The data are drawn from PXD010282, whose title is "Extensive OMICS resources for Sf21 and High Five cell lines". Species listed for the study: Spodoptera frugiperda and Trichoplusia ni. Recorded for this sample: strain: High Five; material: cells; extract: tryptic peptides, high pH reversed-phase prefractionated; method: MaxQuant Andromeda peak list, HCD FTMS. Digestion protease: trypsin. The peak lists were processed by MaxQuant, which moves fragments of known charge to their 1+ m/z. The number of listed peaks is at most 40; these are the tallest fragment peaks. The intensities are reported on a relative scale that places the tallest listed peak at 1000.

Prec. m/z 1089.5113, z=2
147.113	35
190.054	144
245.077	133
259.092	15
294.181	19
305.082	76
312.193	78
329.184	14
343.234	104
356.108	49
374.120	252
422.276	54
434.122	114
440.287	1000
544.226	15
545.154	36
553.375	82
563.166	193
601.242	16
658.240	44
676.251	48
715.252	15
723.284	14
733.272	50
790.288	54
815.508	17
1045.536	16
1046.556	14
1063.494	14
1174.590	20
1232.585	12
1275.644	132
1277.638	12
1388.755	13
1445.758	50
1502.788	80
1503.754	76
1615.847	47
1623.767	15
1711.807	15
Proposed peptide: (ac)-M(ox)DEELGGLTEDDYVLPPVK
Match probability: 0.99
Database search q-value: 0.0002
Measured neutral mass: 2177.008 Da
Residues the ladder does not order: Y13-V14, P17-V18
Annotated peaks:
440.287	y4
374.120	internal DEE
563.166	b4
190.054	b1
245.077	internal DE
1275.644	y11
434.122	b3
343.234	y3
553.375	y5
1502.788	y14
305.082	b2
422.276	y4-H2O
790.288	b7
1445.758	y13
733.272	b6
356.108	internal DEE-H2O
676.251	b5
1615.847	y15
658.240	b5-H2O
545.154	b4-H2O
147.113	y1
1174.590	y10
294.181	internal PPV
815.508	y7
1045.536	y9
715.252	b6-H2O
259.092	internal EE
329.184	internal GGLT
1388.755	y12